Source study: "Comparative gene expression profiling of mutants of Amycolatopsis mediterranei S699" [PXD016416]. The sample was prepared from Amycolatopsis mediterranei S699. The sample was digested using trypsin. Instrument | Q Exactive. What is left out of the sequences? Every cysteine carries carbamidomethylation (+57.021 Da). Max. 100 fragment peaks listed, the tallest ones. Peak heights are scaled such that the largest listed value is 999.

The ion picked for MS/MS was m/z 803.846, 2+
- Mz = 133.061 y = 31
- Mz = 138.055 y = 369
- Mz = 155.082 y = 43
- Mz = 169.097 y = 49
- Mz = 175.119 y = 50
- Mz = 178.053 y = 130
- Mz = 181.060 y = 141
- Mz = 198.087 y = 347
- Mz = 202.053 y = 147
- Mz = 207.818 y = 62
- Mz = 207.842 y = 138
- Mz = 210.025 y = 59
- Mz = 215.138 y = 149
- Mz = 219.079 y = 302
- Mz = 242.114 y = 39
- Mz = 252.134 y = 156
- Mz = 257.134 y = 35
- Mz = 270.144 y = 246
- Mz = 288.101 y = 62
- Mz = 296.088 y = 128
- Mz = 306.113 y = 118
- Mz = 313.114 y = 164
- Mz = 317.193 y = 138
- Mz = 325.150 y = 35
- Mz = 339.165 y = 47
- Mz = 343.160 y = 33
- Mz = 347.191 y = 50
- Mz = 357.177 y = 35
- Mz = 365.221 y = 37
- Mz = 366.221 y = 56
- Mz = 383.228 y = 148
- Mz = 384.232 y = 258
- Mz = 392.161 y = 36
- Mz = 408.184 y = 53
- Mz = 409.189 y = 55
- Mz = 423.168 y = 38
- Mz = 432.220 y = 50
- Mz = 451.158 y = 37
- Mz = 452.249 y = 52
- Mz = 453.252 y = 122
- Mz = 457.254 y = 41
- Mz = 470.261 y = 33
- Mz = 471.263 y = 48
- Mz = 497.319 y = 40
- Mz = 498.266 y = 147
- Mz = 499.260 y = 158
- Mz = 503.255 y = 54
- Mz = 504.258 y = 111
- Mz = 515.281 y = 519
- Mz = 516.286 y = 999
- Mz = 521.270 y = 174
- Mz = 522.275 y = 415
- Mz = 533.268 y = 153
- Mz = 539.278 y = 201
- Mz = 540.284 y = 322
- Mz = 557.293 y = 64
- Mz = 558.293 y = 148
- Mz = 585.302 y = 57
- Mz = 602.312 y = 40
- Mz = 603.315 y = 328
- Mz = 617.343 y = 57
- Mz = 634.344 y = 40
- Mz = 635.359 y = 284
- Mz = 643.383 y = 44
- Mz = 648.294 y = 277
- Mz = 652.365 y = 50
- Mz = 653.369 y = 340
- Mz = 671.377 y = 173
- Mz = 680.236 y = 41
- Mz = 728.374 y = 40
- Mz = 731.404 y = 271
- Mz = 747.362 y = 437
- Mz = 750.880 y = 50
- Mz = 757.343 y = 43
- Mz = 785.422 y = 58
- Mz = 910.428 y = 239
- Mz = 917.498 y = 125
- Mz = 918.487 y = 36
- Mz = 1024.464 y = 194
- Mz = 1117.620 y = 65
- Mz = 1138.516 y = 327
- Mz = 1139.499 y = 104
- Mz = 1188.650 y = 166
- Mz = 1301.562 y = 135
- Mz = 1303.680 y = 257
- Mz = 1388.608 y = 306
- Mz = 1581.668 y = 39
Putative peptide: AM(+15.99)SYNNYVDTDAAR, probability 99%
Modifications: oxidation on M2
Molecular formula: C66H99N19O26S
Calculated mass: 1605.6729 Da
Bonds covered: 11 of 13
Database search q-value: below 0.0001
Measured neutral mass: 1605.677 Da
Order not shown by the fragments: A1-M2
Ion assignments: 155.082 is b(2)-CH4SO, 175.119 is y(1), 219.079 is b(2), 242.114 is b(3)-CH4SO, 288.101 is b(3)-H2O, 306.113 is b(3), 317.193 is y(3), 432.220 is y(4), 533.268 is y(5), 648.294 is y(6), 680.236 is b(6)-NH3, 747.362 is y(7), 910.428 is y(8), 1024.464 is y(9), 1138.516 is y(10), 1388.608 is y(12)